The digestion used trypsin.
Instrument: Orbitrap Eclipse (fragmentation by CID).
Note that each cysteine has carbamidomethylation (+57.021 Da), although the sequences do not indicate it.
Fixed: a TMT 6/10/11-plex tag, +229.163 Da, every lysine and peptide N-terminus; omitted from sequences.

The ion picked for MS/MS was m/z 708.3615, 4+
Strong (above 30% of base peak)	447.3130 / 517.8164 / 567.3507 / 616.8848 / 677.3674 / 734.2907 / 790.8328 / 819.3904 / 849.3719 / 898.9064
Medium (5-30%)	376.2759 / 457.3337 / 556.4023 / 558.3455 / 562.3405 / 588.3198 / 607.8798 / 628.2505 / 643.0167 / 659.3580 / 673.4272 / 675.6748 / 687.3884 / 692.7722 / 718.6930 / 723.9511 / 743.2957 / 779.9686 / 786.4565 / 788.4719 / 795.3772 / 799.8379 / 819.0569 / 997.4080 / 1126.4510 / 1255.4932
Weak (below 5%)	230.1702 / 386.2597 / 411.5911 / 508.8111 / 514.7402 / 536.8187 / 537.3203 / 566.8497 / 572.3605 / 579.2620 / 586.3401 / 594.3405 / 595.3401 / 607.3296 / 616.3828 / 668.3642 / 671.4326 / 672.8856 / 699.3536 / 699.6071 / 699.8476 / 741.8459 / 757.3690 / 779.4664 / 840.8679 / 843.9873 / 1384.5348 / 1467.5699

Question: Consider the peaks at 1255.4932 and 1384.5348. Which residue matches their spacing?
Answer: The spacing comes out at 129.0416. That corresponds to glutamate (E), residue mass 129.0426.

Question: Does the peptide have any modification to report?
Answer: Yes. Mods: phosphorylation on T4.

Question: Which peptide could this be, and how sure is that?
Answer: NIET[Phospho]DDEEETLVVKDDAK (0.99)

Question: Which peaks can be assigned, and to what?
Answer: whole tag 230.17; y1 376.28; y7+++ 411.59; y2 447.31; internal VK 457.33; y5-H2O++ 508.81; y5++ 517.82; internal VVK 556.40; a3 558.35; y3 562.34; y6++ 567.35; internal VKD 572.36; b3 586.34; internal KDD 588.32; y7-H2O++ 607.88; y7++ 616.88; y4-H2O 659.36; internal VVKD 671.43; y8++ 673.43; y4 677.37; internal VKDD 687.39; y9++ 723.95; y10-H2O++ 779.47; y10-H2O++ isotope 779.97; y10++ 788.47; y11-H2O++ 843.99; b6 997.41; b7 1126.45; b8 1255.49; b9 1384.53; b10-H2O 1467.57

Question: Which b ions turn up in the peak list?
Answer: b3, b6, b7, b8 and b9.

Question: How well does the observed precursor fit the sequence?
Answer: Calculation gives m/z 708.3608, hence an error of +1.0 ppm.

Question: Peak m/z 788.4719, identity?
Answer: Peak at m/z 788.4719, assigned y10++: the last 10 residues (ETLVVKDDAK), charge 2+.